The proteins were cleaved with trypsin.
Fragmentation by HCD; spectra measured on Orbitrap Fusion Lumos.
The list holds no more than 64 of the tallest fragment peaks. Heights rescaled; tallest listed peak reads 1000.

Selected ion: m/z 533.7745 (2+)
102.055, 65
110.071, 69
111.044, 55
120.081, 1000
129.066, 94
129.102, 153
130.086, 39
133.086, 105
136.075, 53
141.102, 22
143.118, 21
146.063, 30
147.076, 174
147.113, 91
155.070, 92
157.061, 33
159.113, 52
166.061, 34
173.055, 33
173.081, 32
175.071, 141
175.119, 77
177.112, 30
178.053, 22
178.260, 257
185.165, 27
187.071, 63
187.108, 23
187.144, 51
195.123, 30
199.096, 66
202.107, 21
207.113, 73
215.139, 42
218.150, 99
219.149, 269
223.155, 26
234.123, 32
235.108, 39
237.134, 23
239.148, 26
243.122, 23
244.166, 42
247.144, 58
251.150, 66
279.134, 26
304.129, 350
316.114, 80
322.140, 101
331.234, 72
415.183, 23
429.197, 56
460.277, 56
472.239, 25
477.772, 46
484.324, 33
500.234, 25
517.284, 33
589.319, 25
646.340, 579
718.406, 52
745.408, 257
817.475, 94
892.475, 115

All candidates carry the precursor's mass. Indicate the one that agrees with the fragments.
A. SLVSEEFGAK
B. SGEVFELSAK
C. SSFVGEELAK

C fits best. For the b and y ions, the match counts are 2 for A, 2 for B and 10 for C.

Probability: 99%
Interpreted peaks:
ion	m/z
imm E	102.055
imm F	120.081
y1-H2O	129.102
y1-NH3	130.086
a2	147.076
y1	147.113
b2-H2O	157.061
b2	175.071
int. GE	187.071
int. SF-CO	207.113
y2	218.150
int. FV-CO	219.149
int. SF	235.108
int. FV	247.144
b3-H2O	304.129
int. GEE	316.114
b3	322.140
y3	331.234
int. VGEE	415.183
int. GEEL	429.197
y4	460.277
y5	589.319
y6	646.340
y7	745.408
y8	892.475